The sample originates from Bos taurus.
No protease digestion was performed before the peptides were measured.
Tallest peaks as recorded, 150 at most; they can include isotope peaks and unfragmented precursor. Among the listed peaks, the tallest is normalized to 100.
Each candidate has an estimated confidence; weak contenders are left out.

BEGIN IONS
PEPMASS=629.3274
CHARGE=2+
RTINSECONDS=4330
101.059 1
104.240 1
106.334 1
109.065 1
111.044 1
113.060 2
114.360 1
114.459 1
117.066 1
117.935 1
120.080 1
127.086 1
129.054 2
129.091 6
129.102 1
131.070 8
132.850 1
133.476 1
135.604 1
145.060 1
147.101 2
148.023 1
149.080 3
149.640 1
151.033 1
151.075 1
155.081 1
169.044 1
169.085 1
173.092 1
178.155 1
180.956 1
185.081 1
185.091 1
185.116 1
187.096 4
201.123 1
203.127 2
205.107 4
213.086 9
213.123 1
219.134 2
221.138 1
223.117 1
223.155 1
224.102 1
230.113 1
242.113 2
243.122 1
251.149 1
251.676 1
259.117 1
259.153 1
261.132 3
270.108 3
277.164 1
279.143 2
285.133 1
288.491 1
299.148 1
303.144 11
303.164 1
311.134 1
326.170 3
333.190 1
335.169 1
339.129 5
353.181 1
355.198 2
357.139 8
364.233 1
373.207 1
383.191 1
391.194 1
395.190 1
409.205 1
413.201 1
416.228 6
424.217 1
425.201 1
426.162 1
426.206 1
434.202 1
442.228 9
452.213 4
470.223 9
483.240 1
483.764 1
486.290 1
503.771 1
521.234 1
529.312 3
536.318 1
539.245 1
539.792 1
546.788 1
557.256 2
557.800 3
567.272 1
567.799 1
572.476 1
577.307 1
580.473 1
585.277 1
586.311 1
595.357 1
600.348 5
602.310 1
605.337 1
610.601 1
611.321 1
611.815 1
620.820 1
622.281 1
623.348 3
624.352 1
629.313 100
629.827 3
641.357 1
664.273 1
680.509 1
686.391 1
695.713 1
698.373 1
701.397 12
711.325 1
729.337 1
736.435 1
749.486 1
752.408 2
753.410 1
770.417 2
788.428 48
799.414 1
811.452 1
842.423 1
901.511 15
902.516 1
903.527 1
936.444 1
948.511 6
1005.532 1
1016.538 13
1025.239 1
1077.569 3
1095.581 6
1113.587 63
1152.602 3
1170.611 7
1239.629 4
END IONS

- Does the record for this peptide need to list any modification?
  No reportable modification.

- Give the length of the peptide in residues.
  It has 12 residues.

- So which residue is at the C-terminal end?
  F = phenylalanine.

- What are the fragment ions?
  303.14 y2, 416.23 y3, 529.31 y4, 600.35 y5, 701.40 y6, 788.43 y7, 901.51 y8, 1016.54 y9, 1113.59 y10, 1170.61 y11, 145.06 b2, 242.11 b3, 357.14 b4, 470.22 b5, 557.26 b6, 729.34 b8, 842.42 b9, 546.79 b11^2+, 285.13 y2-H2O, 770.42 y7-H2O, 1095.58 y10-H2O, 1152.60 y11-H2O, 224.10 b3-H2O, 339.13 b4-H2O, 452.21 b5-H2O, 539.25 b6-H2O, 711.33 b8-H2O, 117.07 a2, 442.23 a5, 127.09 int. GP-CO, 155.08 int. GP, 173.09 int. TA, 185.09 int. PD-CO, 201.12 int. LS, 213.09 int. PD, 223.16 int. LH-CO, 251.15 int. LH, 270.11 int. GPD, 326.17 int. PDL, 364.23 int. ILH, 373.21 int. LSTA, 383.19 int. GPDL, 413.20 int. PDLS, 120.08 imm F, 902.52 y8 13C

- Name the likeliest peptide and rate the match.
  SGPDLSTAILHF
Conf.: 0.99

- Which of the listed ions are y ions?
  y2, y3, y4, y5, y6, y7, y8, y9, y10 and y11.

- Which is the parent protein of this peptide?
  Microsomal glutathione S-transferase 1 (MGST1, Q64L89), residues 96 to 107.

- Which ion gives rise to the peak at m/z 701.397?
  At m/z 701.397 the ion is y6, which denotes the last 6 residues (TAILHF), charge 1+.

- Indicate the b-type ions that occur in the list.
  b2, b3, b4, b5, b6, b8, b9 and b11.